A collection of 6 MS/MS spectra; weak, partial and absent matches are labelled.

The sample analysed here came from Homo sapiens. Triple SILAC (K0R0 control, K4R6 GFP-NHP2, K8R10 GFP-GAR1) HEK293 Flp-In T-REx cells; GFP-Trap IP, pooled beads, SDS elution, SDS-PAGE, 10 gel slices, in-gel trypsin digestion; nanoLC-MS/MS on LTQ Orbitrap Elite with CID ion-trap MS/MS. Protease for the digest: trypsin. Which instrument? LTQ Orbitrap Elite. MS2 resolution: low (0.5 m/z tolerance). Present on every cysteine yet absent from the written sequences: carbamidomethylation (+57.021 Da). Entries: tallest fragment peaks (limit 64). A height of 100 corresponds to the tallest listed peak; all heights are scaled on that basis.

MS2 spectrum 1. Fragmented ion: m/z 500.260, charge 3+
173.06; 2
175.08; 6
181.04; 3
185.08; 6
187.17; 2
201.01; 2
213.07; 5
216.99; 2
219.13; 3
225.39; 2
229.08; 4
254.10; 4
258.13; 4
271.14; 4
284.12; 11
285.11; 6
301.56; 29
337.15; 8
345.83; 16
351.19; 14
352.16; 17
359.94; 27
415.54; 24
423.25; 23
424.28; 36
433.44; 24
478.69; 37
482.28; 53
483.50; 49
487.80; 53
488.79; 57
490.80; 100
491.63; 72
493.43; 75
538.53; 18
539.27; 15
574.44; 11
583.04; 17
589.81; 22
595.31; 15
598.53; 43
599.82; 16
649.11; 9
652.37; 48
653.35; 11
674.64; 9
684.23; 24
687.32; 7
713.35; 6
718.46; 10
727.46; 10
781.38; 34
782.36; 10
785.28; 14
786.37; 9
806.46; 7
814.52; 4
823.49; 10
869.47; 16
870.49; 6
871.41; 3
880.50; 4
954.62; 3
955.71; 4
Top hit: K[Label:2H(4)]TTHFVEGGDAGNR[Label:13C(6)] (very high, 99%)
Mods: a SILAC label on K1 and a heavy SILAC label on R14
Taxon: Homo sapiens
Fragment matches: 181.04 = y1, 352.16 = y3, 423.25 = y4, 595.31 = y6, 652.37 = y7, 781.38 = y8, 880.50 = y9, 583.04 = y11^2, 684.23 = y13^2, 718.46 = b6, 424.28 = b7^2, 574.44 = b11^2, 653.35 = y7 isotope, 782.36 = y8 isotope

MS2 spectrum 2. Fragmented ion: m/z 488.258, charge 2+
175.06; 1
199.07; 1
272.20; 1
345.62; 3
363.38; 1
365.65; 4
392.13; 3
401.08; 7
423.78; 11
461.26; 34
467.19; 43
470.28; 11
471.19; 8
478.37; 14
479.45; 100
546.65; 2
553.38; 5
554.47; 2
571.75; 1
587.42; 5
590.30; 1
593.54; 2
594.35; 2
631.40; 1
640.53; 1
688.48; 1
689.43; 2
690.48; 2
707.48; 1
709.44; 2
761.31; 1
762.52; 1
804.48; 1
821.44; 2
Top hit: EGVHGGGLNK[Label:13C(6)15N(2)] (high, 90%)
Mods: a heavy SILAC label on K10
Taxon: Homo sapiens
Fragment matches: 553.38 = y6, 690.48 = y7, 423.78 = y9^2, 478.37 = y5-18, 479.45 = prec-18^2, 554.47 = y6 isotope

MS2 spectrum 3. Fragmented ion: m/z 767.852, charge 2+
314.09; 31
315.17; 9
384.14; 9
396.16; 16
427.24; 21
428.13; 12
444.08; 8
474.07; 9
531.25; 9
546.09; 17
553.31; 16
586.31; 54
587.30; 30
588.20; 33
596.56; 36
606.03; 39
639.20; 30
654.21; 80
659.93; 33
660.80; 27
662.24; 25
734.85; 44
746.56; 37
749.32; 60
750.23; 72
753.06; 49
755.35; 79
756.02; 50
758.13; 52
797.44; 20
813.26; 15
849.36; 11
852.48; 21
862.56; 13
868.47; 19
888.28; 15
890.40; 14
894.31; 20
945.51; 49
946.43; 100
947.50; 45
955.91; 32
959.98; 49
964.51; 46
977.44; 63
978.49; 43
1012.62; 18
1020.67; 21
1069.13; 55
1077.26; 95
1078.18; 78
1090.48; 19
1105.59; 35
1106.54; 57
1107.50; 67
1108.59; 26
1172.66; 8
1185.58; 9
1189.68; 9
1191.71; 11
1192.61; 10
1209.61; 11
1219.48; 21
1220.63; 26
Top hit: not identified

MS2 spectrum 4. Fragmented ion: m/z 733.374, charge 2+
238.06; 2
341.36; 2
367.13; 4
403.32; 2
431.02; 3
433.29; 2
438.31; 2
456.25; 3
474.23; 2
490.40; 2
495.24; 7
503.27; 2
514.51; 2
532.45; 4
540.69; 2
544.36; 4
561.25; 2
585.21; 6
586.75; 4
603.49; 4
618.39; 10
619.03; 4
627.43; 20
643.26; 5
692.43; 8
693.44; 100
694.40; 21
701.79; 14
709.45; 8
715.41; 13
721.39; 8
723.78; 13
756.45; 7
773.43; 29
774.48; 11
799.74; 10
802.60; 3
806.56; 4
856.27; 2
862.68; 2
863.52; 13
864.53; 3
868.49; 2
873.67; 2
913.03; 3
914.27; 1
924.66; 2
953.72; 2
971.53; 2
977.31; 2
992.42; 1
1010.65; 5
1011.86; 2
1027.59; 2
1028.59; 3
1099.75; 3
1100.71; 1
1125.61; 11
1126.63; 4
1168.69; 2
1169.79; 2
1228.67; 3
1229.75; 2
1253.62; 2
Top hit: VLQDM[Oxidation]GLPTGAEGR[Label:13C(6)] (very high, 99%)
Mods: oxidation on M5 and a heavy SILAC label on R14
Taxon: Homo sapiens
Fragment matches: 367.13 = y3, 495.24 = y5, 693.44 = y7, 806.56 = y8, 863.52 = y9, 1125.61 = y11, 627.43 = y12^2, 341.36 = b3, 456.25 = b4, 603.49 = b5, 773.43 = b7, 971.53 = b9, 1028.59 = b10, 1099.75 = b11, 1228.67 = b12, 618.39 = y12-18^2, 643.26 = b6-17, 756.45 = b7-17, 694.40 = y7 isotope, 774.48 = b7 isotope, 864.53 = y9 isotope, 1100.71 = b11 isotope, 1126.63 = y11 isotope, 1229.75 = b12 isotope

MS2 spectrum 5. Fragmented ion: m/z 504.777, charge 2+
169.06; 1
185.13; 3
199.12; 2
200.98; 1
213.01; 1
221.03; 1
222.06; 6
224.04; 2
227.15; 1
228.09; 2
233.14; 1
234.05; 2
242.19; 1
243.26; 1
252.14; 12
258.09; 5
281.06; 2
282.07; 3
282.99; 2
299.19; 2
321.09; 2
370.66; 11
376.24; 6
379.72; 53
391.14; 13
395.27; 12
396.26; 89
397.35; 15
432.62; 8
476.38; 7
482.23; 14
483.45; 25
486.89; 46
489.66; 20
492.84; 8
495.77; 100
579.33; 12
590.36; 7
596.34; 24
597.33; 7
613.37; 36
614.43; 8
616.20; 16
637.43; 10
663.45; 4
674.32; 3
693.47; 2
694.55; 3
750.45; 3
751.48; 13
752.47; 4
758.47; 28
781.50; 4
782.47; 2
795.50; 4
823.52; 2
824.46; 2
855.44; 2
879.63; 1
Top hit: SGLNQIPNR[Label:13C(6)15N(4)] (very high, 99%)
Mods: a heavy SILAC label on R9
Taxon: Homo sapiens
Fragment matches: 185.13 = y1, 299.19 = y2, 396.26 = y3, 637.43 = y5, 751.48 = y6, 376.24 = y6^2, 258.09 = b3, 613.37 = b6, 824.46 = b8, 482.23 = b5-18, 596.34 = b6-17, 495.77 = prec-18^2, 397.35 = y3 isotope, 597.33 = b6-17 isotope, 614.43 = b6 isotope, 752.47 = y6 isotope

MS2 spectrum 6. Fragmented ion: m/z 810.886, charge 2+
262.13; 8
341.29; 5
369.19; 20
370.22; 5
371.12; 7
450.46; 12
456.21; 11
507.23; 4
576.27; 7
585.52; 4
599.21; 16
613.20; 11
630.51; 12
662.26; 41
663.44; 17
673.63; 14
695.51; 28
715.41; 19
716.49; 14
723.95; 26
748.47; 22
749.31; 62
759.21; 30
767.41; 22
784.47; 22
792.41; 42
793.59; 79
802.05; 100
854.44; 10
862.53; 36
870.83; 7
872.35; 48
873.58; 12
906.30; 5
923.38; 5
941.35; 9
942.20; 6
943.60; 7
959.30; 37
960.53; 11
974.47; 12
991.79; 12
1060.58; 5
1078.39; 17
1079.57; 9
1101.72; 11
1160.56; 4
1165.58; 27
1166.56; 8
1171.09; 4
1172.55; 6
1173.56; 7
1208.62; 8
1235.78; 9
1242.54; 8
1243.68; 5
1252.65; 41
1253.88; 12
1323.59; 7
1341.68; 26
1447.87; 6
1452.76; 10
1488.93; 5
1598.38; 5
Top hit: SSGHSSSELSPDAVEK[Label:2H(4)] (very high, 99%)
Mods: a SILAC label on K16
Taxon: Homo sapiens
Fragment matches: 450.46 = y4, 662.26 = y6, 749.31 = y7, 862.53 = y8, 1078.39 = y10, 1165.58 = y11, 1252.65 = y12, 695.51 = y13^2, 723.95 = y14^2, 767.41 = y15^2, 369.19 = b4, 456.21 = b5, 630.51 = b7, 759.21 = b8, 872.35 = b9, 959.30 = b10, 1242.54 = b13, 1341.68 = b14, 262.13 = y2-18, 974.47 = y9-17, 1060.58 = y10-18, 854.44 = b9-18, 941.35 = b10-18, 1323.59 = b14-18, 1452.76 = b15-18, 341.29 = a4, 802.05 = prec-18^2, 370.22 = b4 isotope, 663.44 = y6 isotope, 942.20 = b10-18 isotope, 1079.57 = y10 isotope, 1166.56 = y11 isotope, 1243.68 = b13 isotope